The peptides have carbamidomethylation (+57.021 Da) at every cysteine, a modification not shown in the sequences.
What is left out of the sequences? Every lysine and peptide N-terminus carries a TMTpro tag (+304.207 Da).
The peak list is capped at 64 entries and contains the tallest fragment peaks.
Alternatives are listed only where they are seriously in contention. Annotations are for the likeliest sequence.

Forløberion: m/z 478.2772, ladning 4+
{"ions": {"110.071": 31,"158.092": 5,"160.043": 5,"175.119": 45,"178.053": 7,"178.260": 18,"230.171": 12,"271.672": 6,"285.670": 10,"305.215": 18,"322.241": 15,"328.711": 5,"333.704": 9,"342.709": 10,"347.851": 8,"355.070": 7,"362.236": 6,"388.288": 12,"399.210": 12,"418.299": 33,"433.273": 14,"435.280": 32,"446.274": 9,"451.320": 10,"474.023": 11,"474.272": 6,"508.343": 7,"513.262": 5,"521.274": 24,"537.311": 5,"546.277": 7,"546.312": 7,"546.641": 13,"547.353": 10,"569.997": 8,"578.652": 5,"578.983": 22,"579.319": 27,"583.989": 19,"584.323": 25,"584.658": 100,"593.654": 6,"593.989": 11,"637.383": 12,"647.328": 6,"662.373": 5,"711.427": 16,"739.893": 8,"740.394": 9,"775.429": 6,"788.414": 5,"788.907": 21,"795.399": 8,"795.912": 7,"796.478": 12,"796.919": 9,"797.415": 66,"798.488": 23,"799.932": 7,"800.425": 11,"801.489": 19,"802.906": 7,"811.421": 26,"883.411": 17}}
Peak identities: 175.119 (y1 +R), 435.280 (y4(2+) +YKV), 362.236 (b1 +G), 433.273 (b2 +A), 285.670 (b3(2+) +H), 521.274 (b7(2+)), 347.851 (b7(3+)), 546.312 (b9(3+) +YK), 158.092 (y1-NH3), 662.373 (y8-NH3(2+)), 474.023 (parent-NH3(4+)), 110.071 (imm H), 305.215 (cleaved tag), 474.272 (parent-NH3(4+)+i)
Top candidate: GAHAREDYKVR
Probability: 98%
Close rivals: none
Modifications: only the fixed ones
Chemical formula: C71[13C]14H138N22[15N]4O23
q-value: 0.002
From protein: Succinate dehydrogenase [ubiquinone] flavoprotein subunit, mitochondrial (Sdha, Q8K2B3)
Residues: 590-600
Species: Mus musculus
Observed mass: 1909.080 Da
Order not shown by the fragments: A4-D7, Y8-K9

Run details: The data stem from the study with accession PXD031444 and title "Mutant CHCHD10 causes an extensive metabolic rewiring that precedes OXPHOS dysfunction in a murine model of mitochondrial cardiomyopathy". Taxon: Mus musculus. Sample details: material: heart. The digesting enzyme was trypsin. Note that the data were acquired on Orbitrap Fusion Lumos with HCD fragmentation.